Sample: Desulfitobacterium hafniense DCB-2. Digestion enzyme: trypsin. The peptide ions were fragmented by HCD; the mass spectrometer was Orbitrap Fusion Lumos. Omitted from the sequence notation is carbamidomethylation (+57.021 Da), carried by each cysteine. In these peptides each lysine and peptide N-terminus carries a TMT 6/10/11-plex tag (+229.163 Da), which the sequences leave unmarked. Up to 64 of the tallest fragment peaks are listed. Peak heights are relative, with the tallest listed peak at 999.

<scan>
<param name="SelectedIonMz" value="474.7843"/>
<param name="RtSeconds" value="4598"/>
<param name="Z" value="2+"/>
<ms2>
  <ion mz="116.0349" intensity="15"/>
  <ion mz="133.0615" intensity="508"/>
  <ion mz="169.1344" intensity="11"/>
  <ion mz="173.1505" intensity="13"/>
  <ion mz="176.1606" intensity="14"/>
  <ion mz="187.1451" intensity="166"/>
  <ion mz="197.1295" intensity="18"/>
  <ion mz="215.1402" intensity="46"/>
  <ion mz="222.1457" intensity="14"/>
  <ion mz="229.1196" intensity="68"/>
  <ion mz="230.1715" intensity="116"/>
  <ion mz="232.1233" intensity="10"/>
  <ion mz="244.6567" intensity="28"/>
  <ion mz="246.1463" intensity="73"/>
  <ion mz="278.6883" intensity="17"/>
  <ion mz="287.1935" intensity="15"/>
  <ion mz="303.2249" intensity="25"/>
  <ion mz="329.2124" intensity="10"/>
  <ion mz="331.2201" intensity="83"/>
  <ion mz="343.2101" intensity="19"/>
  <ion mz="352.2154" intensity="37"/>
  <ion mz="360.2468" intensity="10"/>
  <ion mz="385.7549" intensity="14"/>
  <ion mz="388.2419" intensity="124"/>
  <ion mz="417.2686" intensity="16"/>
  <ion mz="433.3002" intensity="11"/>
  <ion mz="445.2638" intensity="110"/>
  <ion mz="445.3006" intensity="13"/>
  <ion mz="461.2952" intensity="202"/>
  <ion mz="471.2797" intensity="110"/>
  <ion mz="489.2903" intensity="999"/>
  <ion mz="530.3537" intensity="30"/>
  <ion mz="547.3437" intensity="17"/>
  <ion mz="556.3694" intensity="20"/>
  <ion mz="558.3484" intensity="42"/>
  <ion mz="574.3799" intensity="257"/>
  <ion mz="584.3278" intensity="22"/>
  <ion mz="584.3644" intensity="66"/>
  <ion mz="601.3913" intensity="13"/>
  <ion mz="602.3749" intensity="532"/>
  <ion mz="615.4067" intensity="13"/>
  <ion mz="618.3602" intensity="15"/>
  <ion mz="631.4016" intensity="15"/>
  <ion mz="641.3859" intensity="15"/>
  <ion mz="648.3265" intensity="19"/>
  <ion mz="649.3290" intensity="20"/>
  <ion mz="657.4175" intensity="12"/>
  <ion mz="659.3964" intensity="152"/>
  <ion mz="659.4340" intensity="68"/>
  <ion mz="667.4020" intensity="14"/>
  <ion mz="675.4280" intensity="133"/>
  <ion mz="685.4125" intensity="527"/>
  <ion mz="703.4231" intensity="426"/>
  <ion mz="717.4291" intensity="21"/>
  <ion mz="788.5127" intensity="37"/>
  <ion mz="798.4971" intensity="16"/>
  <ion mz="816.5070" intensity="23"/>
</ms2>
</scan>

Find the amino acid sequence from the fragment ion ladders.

The 2+ precursor ion, m/z 474.7843, has neutral mass 947.554 Da.

b series, N-terminal residue first, counted from a proton (1.007):
b1 331.2201: +330.2128 = T with the terminal +229.16
b2 388.2419: +57.0218 = G
b3 489.2903: +101.0484 = T
b4 602.3749: +113.0846 = L/I
b5 703.4231: +101.0482 = T
b6 816.5070: +113.0839 = L/I
(MH+ - H2O) less the final b ion: 114.04 = N

matched_peptide = TGTITLN; calculated_mass = 947.549 Da. The steps do not tell L from I, so the letters chosen there are not shown by the ladders.

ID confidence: 0.99
Labelled peaks: 133.0615 = y1 | 246.1463 = y2 | 331.2201 = b1 | 388.2419 = b2 | 489.2903 = b3 | 602.3749 = b4 | 703.4231 = b5 | 816.5070 = b6 | 116.0349 = y1-NH3 | 229.1196 = y2-NH3 | 471.2797 = b3-H2O | 584.3644 = b4-H2O | 685.4125 = b5-H2O | 798.4971 = b6-H2O | 303.2249 = a1 | 360.2468 = a2 | 461.2952 = a3 | 574.3799 = a4 | 675.4280 = a5 | 788.5127 = a6 | 187.1451 = internal-TI-CO | 197.1295 = internal-TI-H2O | 215.1402 = internal-TI | 230.1715 = cleaved tag